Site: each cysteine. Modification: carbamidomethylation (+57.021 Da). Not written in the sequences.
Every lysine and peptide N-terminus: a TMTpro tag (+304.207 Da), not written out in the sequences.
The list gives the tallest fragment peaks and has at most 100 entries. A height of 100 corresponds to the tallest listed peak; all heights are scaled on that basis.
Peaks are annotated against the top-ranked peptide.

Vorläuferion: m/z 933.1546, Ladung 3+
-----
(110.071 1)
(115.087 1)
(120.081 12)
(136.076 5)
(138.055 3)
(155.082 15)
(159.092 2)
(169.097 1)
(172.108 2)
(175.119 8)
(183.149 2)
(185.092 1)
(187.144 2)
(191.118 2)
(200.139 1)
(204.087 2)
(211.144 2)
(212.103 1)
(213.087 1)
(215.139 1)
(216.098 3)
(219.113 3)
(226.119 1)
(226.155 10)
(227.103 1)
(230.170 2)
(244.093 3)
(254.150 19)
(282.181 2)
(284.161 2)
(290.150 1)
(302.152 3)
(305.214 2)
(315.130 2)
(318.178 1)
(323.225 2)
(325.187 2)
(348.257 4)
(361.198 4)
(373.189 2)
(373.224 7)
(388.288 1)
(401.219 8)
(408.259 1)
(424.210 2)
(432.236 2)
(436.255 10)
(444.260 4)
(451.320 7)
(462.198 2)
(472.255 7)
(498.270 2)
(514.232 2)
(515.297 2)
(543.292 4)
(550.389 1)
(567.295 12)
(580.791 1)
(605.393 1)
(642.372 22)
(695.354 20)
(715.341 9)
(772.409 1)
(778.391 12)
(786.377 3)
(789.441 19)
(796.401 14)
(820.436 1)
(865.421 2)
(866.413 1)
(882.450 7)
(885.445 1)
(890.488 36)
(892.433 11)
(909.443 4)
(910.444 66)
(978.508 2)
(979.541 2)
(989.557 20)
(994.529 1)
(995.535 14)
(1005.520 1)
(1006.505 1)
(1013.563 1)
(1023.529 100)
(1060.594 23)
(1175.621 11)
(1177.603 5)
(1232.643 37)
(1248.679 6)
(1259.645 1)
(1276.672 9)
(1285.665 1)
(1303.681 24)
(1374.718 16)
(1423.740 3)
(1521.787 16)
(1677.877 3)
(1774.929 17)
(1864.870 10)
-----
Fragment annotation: {"120.081": "immonium F", "155.082": "internal PG", "159.092": "immonium W", "175.119": "y1", "183.149": "internal IP-CO", "191.118": "internal FA-CO", "211.144": "internal IP", "216.098": "internal TN", "219.113": "internal FA", "244.093": "internal AGD", "254.150": "internal PGV", "282.181": "internal PLA", "290.150": "internal FAA", "305.214": "cleaved tag", "315.130": "internal AAGD", "325.187": "internal NIP", "361.198": "y2", "401.219": "internal PGVF", "408.259": "a1", "432.236": "y3", "436.255": "b1", "472.255": "internal PGVFA", "543.292": "internal PGVFAA", "567.295": "b2", "642.372": "y5", "695.354": "b3", "772.409": "y6-NH3", "778.391": "b4-H2O", "789.441": "y6", "796.401": "b4", "882.450": "a5", "890.488": "y7", "892.433": "b5-H2O", "910.444": "b5", "989.557": "y8", "995.535": "a6", "1005.520": "b6-H2O", "1006.505": "b6-NH3", "1023.529": "b6", "1060.594": "y9", "1175.621": "y10", "1177.603": "b8", "1232.643": "y11", "1248.679": "a9", "1259.645": "b9-NH3", "1276.672": "b9", "1285.665": "y12-H2O", "1303.681": "y12", "1374.718": "y13", "1423.740": "b10", "1521.787": "y14", "1677.877": "y16", "1774.929": "y17"}
Interpretation: MMQTNIPGVFAAGDAVTFPLAWR [secure, 99%]
Mods: only the fixed ones
Formula: C122[13C]7H198N30[15N]2O33S2
Monoisotopic mass: 2796.4416 Da
Intensity explained: 84%
Cleavages seen: 21 of 22
Organism: Rattus norvegicus

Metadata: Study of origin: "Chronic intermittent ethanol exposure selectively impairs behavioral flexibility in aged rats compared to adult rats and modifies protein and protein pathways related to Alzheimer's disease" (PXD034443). The specimen is from Rattus norvegicus. Experimental condition: material: hippocampus; time: young adult (8 weeks old at start); tmt mix: ethanol gavage and water gavage rats; fraction: 19. Cleaved with trypsin. Run on Q Exactive HF.